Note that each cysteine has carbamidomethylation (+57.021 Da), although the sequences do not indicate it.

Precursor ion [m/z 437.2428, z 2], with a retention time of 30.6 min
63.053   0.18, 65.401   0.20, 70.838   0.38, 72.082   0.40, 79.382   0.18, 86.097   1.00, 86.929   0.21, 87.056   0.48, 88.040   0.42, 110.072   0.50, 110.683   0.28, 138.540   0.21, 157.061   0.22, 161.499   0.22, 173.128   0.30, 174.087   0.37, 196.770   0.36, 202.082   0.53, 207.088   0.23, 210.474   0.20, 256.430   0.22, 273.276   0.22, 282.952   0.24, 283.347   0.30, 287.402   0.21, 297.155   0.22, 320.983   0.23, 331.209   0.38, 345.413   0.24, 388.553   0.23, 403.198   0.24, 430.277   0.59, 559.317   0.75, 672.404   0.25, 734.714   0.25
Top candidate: NSIEVGVR
Probability: 0.99
Precursor mass error: -0.6 ppm
Bond coverage: 4 of 7
Source protein: Acyl-coenzyme A thioesterase 11 (acot11a, A0A8C4D5Q0)
Protein positions: 285-292
Measured neutral mass: 872.471 Da
Assigned peaks: {"y3": 331.21, "y4": 430.28, "y5": 559.32, "y6": 672.40, "b2": 202.08, "b3-H2O": 297.16, "a1": 87.06, "a2": 174.09, "V immonium": 72.08, "L/I immonium": 86.10}

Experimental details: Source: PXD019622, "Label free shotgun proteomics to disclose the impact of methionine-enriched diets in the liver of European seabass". Sample: Dicentrarchus labrax. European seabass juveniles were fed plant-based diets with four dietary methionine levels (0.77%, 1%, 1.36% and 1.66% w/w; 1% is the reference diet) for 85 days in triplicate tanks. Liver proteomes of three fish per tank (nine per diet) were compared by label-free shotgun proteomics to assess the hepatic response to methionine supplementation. Sample details: material: liver; time: 85 days of feeding. The digestion used trypsin. The spectra were recorded on Q Exactive.